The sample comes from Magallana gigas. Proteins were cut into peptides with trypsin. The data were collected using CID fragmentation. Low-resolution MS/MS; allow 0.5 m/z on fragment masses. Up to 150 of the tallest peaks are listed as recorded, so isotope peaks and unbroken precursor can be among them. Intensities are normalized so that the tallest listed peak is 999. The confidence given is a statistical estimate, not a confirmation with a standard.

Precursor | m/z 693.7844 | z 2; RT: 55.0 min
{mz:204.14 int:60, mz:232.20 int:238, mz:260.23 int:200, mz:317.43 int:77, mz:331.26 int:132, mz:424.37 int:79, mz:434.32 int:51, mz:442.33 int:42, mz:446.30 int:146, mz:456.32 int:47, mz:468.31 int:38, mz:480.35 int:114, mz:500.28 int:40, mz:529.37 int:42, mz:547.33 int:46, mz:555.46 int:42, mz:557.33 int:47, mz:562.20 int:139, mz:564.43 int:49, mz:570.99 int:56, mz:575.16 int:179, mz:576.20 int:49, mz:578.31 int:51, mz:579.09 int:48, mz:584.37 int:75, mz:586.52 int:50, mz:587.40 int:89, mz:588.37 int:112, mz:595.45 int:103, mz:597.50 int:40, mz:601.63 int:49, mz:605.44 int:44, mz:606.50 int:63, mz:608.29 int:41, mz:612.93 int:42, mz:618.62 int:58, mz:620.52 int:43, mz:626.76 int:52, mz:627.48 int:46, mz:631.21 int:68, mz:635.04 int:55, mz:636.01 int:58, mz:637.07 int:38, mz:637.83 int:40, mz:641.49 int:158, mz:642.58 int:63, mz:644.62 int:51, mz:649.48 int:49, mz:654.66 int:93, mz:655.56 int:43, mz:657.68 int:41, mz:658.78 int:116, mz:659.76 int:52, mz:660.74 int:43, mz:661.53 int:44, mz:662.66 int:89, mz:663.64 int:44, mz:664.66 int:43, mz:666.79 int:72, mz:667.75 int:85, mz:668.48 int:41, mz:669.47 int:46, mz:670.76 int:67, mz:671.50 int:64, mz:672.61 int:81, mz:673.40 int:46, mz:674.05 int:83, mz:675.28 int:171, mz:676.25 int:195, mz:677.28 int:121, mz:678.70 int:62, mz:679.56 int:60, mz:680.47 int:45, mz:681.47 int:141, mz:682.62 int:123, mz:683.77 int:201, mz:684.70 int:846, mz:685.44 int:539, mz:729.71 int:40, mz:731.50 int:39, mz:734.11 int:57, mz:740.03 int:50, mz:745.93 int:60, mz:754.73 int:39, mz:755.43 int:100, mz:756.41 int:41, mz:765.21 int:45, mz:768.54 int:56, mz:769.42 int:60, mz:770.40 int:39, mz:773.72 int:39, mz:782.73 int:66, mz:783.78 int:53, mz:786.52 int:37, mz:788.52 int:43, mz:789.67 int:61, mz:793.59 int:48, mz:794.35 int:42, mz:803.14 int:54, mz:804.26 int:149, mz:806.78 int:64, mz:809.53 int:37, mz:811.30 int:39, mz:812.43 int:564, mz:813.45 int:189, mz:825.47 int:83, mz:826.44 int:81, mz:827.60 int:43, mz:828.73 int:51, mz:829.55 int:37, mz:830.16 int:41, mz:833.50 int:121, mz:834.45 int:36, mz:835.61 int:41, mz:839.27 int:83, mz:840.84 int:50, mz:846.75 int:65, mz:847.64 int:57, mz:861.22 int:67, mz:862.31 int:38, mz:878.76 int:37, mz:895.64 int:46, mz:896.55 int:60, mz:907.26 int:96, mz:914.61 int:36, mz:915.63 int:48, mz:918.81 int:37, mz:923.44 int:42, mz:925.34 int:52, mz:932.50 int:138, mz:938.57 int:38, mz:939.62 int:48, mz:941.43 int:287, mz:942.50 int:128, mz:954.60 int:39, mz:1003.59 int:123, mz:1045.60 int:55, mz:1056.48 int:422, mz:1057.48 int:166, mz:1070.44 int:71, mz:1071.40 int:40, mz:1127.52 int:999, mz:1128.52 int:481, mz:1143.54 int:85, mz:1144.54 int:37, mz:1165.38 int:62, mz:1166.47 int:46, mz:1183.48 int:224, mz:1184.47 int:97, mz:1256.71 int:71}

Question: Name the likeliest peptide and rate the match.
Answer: C(cam)VADEGC(cam)DYIGK, probability 0.99

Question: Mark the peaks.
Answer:
m/z 204.14: y_2
m/z 480.35: y_4
m/z 595.45: y_5
m/z 755.43: y_6
m/z 812.43: y_7
m/z 941.43: y_8
m/z 1056.48: y_9
m/z 1127.52: y_10
m/z 260.23: b_2
m/z 331.26: b_3
m/z 446.30: b_4
m/z 575.16: b_5
m/z 907.26: b_8
m/z 1070.44: b_9
m/z 1183.48: b_10
m/z 578.31: y_5-NH3
m/z 923.44: y_8-H2O
m/z 557.33: b_5-H2O
m/z 232.20: a_2
m/z 547.33: a_5
m/z 684.70: precursor-H2O^2+
m/z 576.20: b_5 isotope
m/z 756.41: y_6 isotope
m/z 813.45: y_7 isotope
m/z 942.50: y_8 isotope
m/z 1057.48: y_9 isotope
m/z 1071.40: b_9 isotope
m/z 1128.52: y_10 isotope
m/z 1184.47: b_10 isotope

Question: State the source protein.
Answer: CARD domain-containing protein (A0A8W8LDB1), residues 1387 to 1398; it is shared, with other genes numbering 1.

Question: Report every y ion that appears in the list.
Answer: y2, y4, y5, y6, y7, y8, y9 and y10.

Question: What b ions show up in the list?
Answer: b2, b3, b4, b5, b8, b9 and b10.

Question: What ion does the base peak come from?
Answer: That's y_10 at m/z 1127.52, in other words the last 10 residues (ADEGCDYIGK), charge 1+.